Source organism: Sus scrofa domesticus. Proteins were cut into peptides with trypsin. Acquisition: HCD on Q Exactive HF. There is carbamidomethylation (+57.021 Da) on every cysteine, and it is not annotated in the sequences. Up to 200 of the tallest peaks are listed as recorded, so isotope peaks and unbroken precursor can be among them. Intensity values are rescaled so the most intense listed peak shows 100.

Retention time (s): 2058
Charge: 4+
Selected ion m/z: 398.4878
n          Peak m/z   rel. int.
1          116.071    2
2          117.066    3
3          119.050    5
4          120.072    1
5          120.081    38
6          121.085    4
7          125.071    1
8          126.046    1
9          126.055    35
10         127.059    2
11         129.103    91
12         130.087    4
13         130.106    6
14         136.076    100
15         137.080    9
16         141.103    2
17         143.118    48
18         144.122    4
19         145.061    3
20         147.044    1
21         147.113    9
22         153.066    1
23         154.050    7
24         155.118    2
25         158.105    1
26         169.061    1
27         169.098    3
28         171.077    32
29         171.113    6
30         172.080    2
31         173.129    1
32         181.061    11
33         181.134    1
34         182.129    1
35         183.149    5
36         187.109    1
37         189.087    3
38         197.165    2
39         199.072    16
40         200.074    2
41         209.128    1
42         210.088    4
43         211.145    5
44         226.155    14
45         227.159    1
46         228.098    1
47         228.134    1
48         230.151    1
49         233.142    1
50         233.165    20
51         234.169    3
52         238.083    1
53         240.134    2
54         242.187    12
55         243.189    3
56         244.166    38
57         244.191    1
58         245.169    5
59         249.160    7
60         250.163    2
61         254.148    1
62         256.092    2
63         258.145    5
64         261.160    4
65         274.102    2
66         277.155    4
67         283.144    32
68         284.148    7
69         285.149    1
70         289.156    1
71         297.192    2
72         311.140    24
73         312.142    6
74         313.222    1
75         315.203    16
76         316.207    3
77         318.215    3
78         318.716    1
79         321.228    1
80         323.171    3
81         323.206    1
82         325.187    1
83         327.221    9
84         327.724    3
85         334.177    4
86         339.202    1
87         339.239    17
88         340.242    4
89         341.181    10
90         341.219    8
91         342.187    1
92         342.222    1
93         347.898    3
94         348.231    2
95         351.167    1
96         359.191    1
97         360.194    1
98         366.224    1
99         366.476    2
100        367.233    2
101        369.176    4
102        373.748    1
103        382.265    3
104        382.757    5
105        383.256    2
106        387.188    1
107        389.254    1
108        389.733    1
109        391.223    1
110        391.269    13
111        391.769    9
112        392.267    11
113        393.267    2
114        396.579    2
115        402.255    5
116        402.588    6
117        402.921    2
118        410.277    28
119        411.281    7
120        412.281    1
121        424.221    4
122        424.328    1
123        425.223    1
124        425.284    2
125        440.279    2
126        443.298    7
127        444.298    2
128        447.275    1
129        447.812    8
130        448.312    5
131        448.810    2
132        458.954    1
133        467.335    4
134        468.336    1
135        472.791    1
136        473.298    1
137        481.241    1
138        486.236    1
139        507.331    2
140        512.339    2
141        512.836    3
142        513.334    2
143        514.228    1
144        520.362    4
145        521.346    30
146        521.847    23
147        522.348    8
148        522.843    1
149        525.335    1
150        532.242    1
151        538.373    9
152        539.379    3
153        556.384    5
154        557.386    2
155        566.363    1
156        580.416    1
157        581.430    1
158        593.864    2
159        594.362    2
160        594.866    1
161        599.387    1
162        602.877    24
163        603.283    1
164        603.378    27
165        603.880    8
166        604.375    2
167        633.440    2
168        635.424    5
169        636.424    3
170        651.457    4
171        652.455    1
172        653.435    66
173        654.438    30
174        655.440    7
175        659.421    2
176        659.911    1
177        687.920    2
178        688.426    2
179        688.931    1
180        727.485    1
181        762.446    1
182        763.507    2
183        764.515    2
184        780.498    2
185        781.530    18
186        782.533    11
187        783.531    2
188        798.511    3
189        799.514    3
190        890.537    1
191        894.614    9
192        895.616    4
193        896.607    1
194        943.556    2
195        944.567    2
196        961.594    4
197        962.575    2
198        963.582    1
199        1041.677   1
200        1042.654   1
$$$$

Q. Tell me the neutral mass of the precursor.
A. Applying (m/z − 1.00728) × 4 yields 1589.922 Da.

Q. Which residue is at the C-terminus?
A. K, lysine.

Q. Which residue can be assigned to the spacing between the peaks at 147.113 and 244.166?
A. The separation is 97.053, consistent with proline (P) at residue mass 97.053.

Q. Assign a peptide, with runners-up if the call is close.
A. ESGLYFIKPLKAPK
Confidence: 99%

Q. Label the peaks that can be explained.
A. 117.066 internal SG-CO, 120.081 immonium F, 121.085 immonium F isotope, 129.103 y1-H2O, 130.087 y1-NH3, 130.106 y1-H2O isotope, 136.076 immonium Y, 137.080 immonium Y isotope, 141.103 internal AP-CO, 143.118 internal GL-CO, 144.122 internal GL-CO isotope, 145.061 internal SG, 147.113 y1, 158.105 y3++, 169.098 internal AP, 171.113 internal GL, 183.149 internal PL-CO, 189.087 a2, 199.072 b2-H2O, 200.074 b2-H2O isotope, 211.145 internal PL, 226.155 y2-H2O, 227.159 y2-H2O isotope, 233.165 internal FI-CO, 234.169 internal FI-CO isotope, 240.134 internal SGL-H2O, 242.187 internal IK, 243.189 internal IK isotope, 244.166 y2, 245.169 y2 isotope, 249.160 internal LY-CO, 250.163 internal LY-CO isotope, 256.092 b3-H2O, 258.145 internal SGL, 261.160 internal FI, 274.102 b3, 277.155 internal LY, 283.144 internal YF-CO, 284.148 internal YF-CO isotope, 285.149 internal YF-CO 2nd isotope, 297.192 y3-H2O, 311.140 internal YF, 312.142 internal YF isotope, 313.222 internal LKA, 315.203 y3, 316.207 y3 isotope, 327.221 y6++, 327.724 y6++ isotope, 334.177 internal GLY, 339.239 internal IKP, 340.242 internal IKP isotope, 347.898 y9+++, 348.231 y9+++ isotope, 359.191 a4, 366.224 y13++++, 369.176 b4-H2O, 382.757 y7-NH3++, 383.256 y7-NH3++ isotope, 387.188 b4, 389.254 internal FIK, 391.269 y7++, 391.769 y7++ isotope, 402.255 y10+++, 402.588 y10+++ isotope, 402.921 y10+++ 2nd isotope, 410.277 internal PLKA, 411.281 internal PLKA isotope, 412.281 internal PLKA 2nd isotope, 424.221 internal LYF, 425.223 internal LYF isotope, 443.298 y4, 444.298 y4 isotope, 447.812 y8++, 448.312 y8++ isotope, 448.810 y8++ 2nd isotope, 458.954 y12+++, 467.335 internal KPLK, 468.336 internal KPLK isotope, 507.331 internal PLKAP, 512.836 y9-NH3++, 513.334 y9-NH3++ isotope, 521.346 y9++, 521.847 y9++ isotope, 522.348 y9++ 2nd isotope, 532.242 b5-H2O, 556.384 y5, 557.386 y5 isotope, 594.362 y10-NH3++, 594.866 y10-NH3++ isotope, 602.877 y10++, 603.378 y10++ isotope, 603.880 y10++ 2nd isotope, 653.435 y6, 654.438 y6 isotope, 655.440 y6 2nd isotope, 659.421 y11++, 781.530 y7, 782.533 y7 isotope, 783.531 y7 2nd isotope, 894.614 y8, 895.616 y8 isotope, 1041.677 y9